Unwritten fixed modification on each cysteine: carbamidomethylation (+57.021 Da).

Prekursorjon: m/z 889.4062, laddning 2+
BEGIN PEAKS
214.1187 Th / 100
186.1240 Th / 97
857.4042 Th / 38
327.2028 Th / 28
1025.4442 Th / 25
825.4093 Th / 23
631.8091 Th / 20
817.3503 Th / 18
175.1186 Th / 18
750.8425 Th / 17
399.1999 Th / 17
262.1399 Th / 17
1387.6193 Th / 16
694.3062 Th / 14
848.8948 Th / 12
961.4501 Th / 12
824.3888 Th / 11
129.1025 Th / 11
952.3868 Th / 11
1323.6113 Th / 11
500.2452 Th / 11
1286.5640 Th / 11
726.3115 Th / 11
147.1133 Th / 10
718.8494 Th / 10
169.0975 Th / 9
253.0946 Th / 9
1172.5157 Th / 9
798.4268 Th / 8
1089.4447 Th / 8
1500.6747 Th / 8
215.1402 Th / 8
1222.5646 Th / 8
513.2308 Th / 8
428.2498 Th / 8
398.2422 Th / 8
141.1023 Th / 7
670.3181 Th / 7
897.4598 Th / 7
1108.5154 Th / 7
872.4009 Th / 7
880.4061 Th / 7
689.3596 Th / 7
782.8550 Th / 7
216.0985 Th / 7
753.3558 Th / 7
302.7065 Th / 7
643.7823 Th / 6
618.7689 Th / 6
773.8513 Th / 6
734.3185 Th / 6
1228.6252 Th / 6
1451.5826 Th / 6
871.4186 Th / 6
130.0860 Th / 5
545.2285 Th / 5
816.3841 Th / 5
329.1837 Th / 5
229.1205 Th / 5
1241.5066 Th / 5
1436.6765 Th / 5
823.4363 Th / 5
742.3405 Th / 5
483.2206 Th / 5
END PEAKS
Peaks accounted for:
147.1133 → y1 +K
262.1399 → y2 +D
399.1999 → y3 +H
500.2452 → y4 +T
734.3185 → y6 +SM(+15.99)
952.3868 → y8 +AM(+15.99)
1089.4447 → y9 +H
545.2285 → y9²⁺
618.7689 → y10²⁺ +F
1451.5826 → y12 +TN
726.3115 → y12²⁺
782.8550 → y13²⁺ +L
214.1187 → b2 +NV
327.2028 → b3 +L
428.2498 → b4 +T
689.3596 → b6 +NF
897.4598 → b8 +HA
129.1025 → y1-H2O
130.0860 → y1-NH3
483.2206 → y4-NH3
670.3181 → y6-CH4SO
817.3503 → y7-CH4SO
1025.4442 → y9-CH4SO
513.2308 → y9-CH4SO²⁺
1172.5157 → y10-CH4SO
1286.5640 → y11-CH4SO
694.3062 → y12-CH4SO²⁺
773.8513 → y13-H2O²⁺
186.1240 → a2
857.4042 → p-CH4SO²⁺
880.4061 → p-H2O²⁺
215.1402 → int(LT)
216.0985 → int(TN)
253.0946 → int(HD)
329.1837 → int(LTN)
Ranked matches:
1. NVLTNFHAM(+15.99)SM(+15.99)THDK [confident]
Calculated monoisotopic mass: 1776.7923 Da
Mass error: +3.1 ppm
Intensity explained: 67%
Backbone bonds with an ion: 12 of 14
Observed mass: 1776.798 Da
Residues the ladder does not order: N1-V2, S10-M11

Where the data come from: Organisms in this study: Caenorhabditis elegans and Homo sapiens. The proteins underwent trypsin digestion. The fragmentation method was HCD, and the measurements were made on Q Exactive HF.